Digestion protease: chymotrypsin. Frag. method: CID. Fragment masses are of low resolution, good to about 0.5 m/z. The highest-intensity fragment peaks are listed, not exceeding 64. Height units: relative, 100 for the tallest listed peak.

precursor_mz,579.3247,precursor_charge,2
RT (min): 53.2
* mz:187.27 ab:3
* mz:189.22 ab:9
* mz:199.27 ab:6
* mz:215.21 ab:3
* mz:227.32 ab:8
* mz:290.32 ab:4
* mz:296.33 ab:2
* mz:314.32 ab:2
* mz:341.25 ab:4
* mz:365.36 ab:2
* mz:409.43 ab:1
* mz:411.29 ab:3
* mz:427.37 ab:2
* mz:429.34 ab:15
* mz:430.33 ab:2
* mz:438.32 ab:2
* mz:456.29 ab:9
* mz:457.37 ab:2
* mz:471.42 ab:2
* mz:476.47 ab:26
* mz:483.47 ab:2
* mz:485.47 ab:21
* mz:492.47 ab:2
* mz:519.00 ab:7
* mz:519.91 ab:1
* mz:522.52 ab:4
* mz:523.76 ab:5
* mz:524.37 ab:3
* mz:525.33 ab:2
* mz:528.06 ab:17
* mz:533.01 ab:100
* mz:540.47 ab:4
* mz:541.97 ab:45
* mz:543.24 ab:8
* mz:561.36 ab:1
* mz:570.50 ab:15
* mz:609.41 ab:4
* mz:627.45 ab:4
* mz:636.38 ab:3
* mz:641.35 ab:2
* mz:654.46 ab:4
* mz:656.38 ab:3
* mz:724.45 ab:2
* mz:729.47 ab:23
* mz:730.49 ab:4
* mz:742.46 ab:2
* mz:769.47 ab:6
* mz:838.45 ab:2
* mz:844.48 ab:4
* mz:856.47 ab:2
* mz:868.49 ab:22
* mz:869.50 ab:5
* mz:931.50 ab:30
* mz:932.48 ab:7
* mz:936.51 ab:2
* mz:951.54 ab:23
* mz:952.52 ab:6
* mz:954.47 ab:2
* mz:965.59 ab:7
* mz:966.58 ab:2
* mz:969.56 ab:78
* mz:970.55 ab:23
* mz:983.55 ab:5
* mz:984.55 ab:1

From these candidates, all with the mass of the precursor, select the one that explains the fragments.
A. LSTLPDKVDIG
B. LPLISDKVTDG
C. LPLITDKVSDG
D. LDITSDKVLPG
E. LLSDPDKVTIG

E, sequence LLSDPDKVTIG.

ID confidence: 99%
Fragment ions:
b(10)-H2O++: 533.01
b(9): 969.56
b(10)++: 541.97
y(9): 931.50
b(9)-H2O++: 476.47
b(9)-H2O: 951.54
y(7): 729.47
b(9) 13C: 970.55
b(8): 868.49
b(9)++: 485.47
prec-H2O++: 570.50
b(4): 429.34
y(2): 189.22
b(2): 227.32
y(9) 13C: 932.48
b(7): 769.47
a(2): 199.27
b(8) 13C: 869.50
y(8): 844.48
y(7) 13C: 730.49
y(3): 290.32
b(4)-H2O: 411.29
b(3): 314.32
b(3)-H2O: 296.33
y(7)++: 365.36
b(6): 641.35
b(4) 13C: 430.33